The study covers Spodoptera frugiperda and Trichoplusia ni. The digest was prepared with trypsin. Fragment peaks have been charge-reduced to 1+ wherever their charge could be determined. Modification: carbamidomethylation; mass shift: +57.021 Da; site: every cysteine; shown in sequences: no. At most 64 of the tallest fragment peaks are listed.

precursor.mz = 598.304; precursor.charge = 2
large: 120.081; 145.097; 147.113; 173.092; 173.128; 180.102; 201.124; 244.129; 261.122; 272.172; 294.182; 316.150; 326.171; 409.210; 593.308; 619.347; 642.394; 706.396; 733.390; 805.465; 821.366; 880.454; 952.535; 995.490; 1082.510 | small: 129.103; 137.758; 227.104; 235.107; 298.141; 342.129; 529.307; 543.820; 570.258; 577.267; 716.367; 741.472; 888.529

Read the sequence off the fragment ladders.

For precursor m/z 598.304 and charge 2+: neutral mass 1194.593 Da.

y ladder (C-terminus first), start = water + proton (19.018):
y1 147.113: +128.095 = K
y2 294.182: +147.069 = F
y3 409.210: +115.028 = D
y5 619.347: +210.137 = tentatively L/I + P, order unknown
y6 733.390: +114.043 = N
y7 880.454: +147.064 = F
y8 995.490: +115.036 = D
y9 1082.510: +87.020 = S
Gap between the last y ion and the whole peptide (MH+): 113.09 = L/I

b ladder, starting at 1.007 for a proton, read from the N-terminus:
b2 201.124: +200.117 = tentatively L/I + S, or T + V, order unknown
b3 316.150: +115.026 = D
b5 577.267: +261.117 = tentatively F + N, order unknown

The steps fix LSDFN[210.137]DFK, where a mass stands for residues that they leave open. L is written for L/I.

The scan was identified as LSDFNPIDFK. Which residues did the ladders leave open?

- PI: calculated 210.137, observed 210.137
Whole peptide: calculated 1194.592 Da, measured 1194.593.

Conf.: 99%
Ion assignments:
120.081,Imm-F
129.103,y1-H2O
147.113,y1
173.128,a2
201.124,b2
294.182,y2
298.141,b3-H2O
316.150,b3
326.171,int PID
409.210,y3
577.267,b5
619.347,y5
716.367,y6-NH3
733.390,y6
880.454,y7
995.490,y8
1082.510,y9